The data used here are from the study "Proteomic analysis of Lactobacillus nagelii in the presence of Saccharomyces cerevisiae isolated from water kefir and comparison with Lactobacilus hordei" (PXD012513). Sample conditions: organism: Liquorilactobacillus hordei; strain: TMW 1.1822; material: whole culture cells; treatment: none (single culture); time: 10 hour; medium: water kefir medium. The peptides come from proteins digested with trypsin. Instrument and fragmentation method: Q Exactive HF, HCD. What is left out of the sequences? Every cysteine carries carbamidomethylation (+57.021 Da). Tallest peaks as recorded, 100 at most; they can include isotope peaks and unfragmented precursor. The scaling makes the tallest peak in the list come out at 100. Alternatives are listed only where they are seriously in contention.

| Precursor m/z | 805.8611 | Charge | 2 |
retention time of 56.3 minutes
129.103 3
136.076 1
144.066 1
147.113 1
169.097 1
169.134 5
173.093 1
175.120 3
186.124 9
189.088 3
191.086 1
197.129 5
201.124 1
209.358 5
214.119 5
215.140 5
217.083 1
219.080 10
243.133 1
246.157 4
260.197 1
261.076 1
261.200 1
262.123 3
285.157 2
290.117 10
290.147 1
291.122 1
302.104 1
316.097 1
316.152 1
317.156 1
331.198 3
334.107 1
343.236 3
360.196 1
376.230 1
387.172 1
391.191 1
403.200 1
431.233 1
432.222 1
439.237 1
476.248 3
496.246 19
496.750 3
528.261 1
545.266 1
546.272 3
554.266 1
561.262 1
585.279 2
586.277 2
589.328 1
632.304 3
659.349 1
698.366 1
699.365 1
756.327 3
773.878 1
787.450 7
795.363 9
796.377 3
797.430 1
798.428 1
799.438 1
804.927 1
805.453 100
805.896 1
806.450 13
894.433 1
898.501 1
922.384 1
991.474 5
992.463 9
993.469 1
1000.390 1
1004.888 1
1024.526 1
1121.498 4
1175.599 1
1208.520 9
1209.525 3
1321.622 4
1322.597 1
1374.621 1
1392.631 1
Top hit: M(+15.99)AALSEGEGCLSVDR, very strong, 99%
Chemical formula: C63H107N19O26S2
Theoretical neutral mass: 1609.7076 Da
Mass error: +0.0 ppm
Explained intensity: 20%
Protein's organism: Liquorilactobacillus hordei
Stretches of unproven order: M1-A2, G7-C10, S12-V13
Annotation: 175.120 y1, 191.086 a2, 219.080 b2, 262.123 a3, 290.117 b3, 290.147 y2, 291.122 b3 isotope, 403.200 b4, 476.248 y4, 589.328 y5, 992.463 y9, 993.469 y9 isotope, 1121.498 y10, 1208.520 y11, 1209.525 y11 isotope, 1321.622 y12, 1374.621 y13-H2O, 1392.631 y13